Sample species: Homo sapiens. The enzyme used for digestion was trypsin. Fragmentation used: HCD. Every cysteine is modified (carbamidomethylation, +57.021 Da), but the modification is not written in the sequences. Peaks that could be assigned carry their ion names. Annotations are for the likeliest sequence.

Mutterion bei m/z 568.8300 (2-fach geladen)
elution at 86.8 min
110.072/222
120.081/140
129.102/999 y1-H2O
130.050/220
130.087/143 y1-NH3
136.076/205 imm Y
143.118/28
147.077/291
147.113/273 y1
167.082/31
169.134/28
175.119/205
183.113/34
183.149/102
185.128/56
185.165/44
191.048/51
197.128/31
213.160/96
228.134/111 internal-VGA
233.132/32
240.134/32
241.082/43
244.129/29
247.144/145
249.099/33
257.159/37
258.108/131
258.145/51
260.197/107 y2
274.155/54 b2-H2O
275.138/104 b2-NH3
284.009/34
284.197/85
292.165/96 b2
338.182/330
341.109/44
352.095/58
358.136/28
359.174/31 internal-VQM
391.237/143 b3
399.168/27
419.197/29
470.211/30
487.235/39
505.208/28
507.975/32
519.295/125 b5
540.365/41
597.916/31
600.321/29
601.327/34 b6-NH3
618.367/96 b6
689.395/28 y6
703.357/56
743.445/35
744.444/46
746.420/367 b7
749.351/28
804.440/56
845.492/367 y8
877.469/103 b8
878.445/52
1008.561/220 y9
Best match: KYVGAVQMLK
Probability: 99%
Next best: none
Modified residues: none | Calculated mass: 1135.6424 Da | Mass error: +2.7 ppm | Protein: Sorting nexin-29 (SNX29, Q8TEQ0) | Location: 543-552 | Species: Homo sapiens | Observed mass: 1135.645 Da | Residues the ladder does not order: none